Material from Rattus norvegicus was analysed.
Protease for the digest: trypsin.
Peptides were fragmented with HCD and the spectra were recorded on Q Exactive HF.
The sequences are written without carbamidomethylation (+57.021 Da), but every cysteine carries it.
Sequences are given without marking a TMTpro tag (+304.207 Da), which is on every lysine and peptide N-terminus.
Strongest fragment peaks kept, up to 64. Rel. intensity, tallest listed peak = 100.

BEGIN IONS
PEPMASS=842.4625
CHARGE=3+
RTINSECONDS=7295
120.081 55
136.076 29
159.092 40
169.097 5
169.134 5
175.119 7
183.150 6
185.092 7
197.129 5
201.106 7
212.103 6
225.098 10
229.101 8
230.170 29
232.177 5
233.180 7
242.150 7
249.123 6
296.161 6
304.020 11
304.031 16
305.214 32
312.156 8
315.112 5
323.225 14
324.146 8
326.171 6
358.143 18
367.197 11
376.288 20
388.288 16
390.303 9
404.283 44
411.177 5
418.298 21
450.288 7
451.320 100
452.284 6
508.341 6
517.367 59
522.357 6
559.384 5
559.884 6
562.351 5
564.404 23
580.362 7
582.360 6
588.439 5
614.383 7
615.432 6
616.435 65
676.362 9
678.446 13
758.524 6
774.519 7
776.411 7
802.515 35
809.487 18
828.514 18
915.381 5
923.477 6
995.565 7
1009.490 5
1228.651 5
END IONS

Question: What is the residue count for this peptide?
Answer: Residue count: 15.

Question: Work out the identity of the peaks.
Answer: y1+ 451.320, b3+ 616.435, b2+ 517.367, imm. F 120.081, b1+ 404.283, imm. W 159.092, b4+ 802.515, tag ion 305.214, y2+ 564.404, a1+ 376.288, y4+ 809.487, internal PME 358.143, y3+ 678.446, internal SH 225.098, internal PM 229.101, internal HW 324.146, a4+ 774.519, y5+ 995.565, internal PM-CO 201.106, a3+ 588.439, internal SHW 411.177

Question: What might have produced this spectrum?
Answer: VLVWPMEFSHWMNIK (0.99)